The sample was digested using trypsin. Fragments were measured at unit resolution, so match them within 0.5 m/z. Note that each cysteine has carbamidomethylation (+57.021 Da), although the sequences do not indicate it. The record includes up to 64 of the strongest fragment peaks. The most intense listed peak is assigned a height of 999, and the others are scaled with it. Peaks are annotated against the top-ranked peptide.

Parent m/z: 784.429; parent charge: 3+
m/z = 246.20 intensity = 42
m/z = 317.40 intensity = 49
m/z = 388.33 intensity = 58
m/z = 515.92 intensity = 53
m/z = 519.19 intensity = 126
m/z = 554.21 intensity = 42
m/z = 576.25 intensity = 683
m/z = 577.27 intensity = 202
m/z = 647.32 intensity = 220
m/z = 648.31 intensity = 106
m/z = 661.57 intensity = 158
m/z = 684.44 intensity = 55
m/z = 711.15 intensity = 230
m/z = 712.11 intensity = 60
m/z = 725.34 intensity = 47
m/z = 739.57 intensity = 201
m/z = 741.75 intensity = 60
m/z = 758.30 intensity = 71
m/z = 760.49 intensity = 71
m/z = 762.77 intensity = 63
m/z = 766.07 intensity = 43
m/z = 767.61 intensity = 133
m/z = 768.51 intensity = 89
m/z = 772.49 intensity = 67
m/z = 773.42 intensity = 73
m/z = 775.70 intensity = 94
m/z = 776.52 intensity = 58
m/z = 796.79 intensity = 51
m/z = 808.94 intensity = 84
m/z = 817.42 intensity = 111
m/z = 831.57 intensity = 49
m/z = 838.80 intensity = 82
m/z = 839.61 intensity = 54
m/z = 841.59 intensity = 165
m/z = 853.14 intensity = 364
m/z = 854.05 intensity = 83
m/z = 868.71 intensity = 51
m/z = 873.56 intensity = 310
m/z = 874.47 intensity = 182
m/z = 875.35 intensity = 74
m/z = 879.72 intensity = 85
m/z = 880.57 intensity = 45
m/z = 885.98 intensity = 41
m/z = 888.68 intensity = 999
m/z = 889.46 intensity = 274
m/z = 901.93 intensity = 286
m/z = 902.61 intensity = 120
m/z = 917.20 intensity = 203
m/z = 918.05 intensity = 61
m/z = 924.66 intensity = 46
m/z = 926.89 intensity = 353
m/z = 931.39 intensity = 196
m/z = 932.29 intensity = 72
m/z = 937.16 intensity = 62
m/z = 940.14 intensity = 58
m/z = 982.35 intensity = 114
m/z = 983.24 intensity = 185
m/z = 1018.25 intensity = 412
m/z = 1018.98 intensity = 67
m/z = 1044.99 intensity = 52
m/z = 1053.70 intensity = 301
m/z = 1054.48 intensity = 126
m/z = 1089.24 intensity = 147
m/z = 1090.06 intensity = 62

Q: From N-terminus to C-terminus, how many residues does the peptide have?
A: It contains 25 residues.

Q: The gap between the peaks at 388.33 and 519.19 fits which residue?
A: They sit 130.86 apart, and that matches methionine (M) (residue mass 131.04).

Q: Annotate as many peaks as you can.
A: 246.20 [y2]; 388.33 [y4]; 515.92 [y12 2+]; 519.19 [y5]; 576.25 [y6]; 577.27 [y6 13C]; 647.32 [y7]; 648.31 [y7 13C]; 661.57 [b13 2+]; 711.15 [b14 2+]; 739.57 [b15 2+]; 760.49 [y8]; 817.42 [y9]; 853.14 [b18 2+]; 888.68 [b19 2+]; 917.20 [b20 2+]; 931.39 [y11]; 932.29 [y11 13C]; 982.35 [b21 2+]; 1018.25 [b22 2+]; 1053.70 [b23 2+]; 1089.24 [b24 2+]

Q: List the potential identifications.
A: {"VSPGLETPKDVVVVGGGLAGMAAAR": "99%"}